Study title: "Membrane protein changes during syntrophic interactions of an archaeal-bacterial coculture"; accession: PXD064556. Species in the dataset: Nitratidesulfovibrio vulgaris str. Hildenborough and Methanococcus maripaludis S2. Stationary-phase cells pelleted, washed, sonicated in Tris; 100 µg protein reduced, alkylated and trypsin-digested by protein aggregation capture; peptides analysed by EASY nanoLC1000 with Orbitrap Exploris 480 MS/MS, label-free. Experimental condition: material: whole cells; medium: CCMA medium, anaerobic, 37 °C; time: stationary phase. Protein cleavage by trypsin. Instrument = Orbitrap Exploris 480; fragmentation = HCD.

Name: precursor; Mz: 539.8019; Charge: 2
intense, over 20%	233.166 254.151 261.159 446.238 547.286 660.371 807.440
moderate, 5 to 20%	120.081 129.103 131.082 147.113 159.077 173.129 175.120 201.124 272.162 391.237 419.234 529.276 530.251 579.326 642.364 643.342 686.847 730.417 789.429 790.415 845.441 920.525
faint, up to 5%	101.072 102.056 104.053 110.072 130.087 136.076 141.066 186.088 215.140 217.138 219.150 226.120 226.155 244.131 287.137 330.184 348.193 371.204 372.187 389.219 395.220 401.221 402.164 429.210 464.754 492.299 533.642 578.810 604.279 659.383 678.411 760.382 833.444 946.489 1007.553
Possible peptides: {"ASIFLTGQNK": 0.99}
Matched intensity: 81%
Bond coverage: 9 of 9
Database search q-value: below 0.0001
Protein: Uncharacterized solute-binding protein MMP1652 (MMP1652, P61618)
Measured neutral mass: 1077.589 Da
Stretches of unproven order: none
Identified fragments: y(7) 807.440 | y(5) 547.286 | y(6) 660.371 | b(3)-H2O 254.151 | y(4) 446.238 | y(2) 261.159 | imm(F) 120.081 | y(1)-H2O 129.103 | b(2) 159.077 | y(8) 920.525 | b(3) 272.162 | int(SI-CO) 173.129 | y(7)-H2O 789.429 | y(6)-H2O 642.364 | y(7)-NH3 790.415 | a(2) 131.082 | b(4) 419.234 | int(SI) 201.124 | y(5)-H2O 529.276 | y(6)-NH3 643.342 | a(4) 391.237 | y(1) 147.113 | int(SIF) 348.193 | int(TGQ) 287.137 | int(LT) 215.140 | y(2)-NH3 244.131 | b(4)-H2O 401.221 | y(3)-NH3 372.187 | y(9) 1007.553 | y(3) 389.219 | y(3)-H2O 371.204 | imm(Q) 101.072 | b(2)-H2O 141.066 | y(4)-NH3 429.210 | y(1)-NH3 130.087 | int(GQ) 186.088 | y(7)-H2O++ 395.220 | int(SIF-H2O) 330.184